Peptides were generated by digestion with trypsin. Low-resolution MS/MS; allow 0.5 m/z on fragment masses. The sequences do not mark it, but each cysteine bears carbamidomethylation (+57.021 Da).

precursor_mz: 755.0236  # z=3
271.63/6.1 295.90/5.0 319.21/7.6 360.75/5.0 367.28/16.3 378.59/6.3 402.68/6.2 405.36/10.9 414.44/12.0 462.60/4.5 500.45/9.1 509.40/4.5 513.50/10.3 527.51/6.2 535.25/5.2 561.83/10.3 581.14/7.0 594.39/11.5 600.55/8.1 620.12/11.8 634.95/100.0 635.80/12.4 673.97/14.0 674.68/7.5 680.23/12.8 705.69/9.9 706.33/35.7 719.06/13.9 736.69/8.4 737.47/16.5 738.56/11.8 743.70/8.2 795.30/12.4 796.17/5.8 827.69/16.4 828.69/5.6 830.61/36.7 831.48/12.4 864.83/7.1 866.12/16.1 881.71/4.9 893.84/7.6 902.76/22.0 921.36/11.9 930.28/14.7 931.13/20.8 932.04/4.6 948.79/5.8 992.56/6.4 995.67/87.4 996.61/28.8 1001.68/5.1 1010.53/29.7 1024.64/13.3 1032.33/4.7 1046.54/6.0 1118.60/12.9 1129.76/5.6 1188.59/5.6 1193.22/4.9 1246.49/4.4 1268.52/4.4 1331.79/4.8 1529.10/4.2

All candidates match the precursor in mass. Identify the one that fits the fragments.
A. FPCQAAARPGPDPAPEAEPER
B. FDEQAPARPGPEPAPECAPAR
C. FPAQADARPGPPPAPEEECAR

Answer: A

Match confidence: very high, 99%
Labelled peaks: 827.69 is y7; 414.44 is y7(2+); 995.67 is y9; 795.30 is y15(2+); 830.61 is y16(2+); 866.12 is y17(2+); 930.28 is y18(2+); 673.97 is y19(3+); 706.33 is y20(3+); 405.36 is b3; 902.76 is b8; 500.45 is b9(2+); 634.95 is b12(2+); 719.06 is b14(2+); 513.50 is y4-17; 881.71 is y8-17; 921.36 is y18-18(2+); 674.68 is b13-18(2+); 828.69 is y7+i; 996.61 is y9+i